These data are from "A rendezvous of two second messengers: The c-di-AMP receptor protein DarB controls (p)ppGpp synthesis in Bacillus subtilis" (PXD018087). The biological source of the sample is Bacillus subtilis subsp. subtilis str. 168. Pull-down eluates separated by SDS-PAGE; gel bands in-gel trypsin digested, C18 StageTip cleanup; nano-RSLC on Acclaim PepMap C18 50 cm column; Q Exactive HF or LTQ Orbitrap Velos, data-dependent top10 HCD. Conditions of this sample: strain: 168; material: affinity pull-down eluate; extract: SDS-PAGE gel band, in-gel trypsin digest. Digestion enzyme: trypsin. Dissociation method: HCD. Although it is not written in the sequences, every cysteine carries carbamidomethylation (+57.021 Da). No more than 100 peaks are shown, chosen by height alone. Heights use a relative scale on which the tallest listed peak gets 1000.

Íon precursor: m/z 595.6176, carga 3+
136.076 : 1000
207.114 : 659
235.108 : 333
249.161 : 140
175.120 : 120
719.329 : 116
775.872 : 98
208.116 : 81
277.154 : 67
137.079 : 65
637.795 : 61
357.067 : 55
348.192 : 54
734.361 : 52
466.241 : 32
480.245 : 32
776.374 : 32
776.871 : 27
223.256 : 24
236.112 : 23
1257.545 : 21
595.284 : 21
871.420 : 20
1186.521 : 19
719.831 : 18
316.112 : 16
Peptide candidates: {"AYLYAEDAHREQYR": "90%"}
Chemical formula: C79H113N23O25
Precursor mass error: +1.8 ppm
Organism: Bacillus subtilis
Neutral mass: 1783.831 Da
Residues the ladder does not order: A1-Y2, A5-D7, A8-E11, Q12-Y13
Fragment matches: 136.076: imm. Y, 137.079: imm. Y M+1, 175.120: y1, 207.114: a2, 208.116: a2 M+1, 235.108: b2, 236.112: b2 M+1, 249.161: YL-CO internal, 277.154: YL internal, 316.112: AED internal, 348.192: b3, 466.241: y3, 480.245: y7++, 637.795: y10++, 719.329: y11++, 719.831: y11++ M+1, 734.361: y5-NH3, 775.872: y12++, 776.374: y12++ M+1, 776.871: y12++ M+2, 871.420: y6-NH3, 1186.521: y9-NH3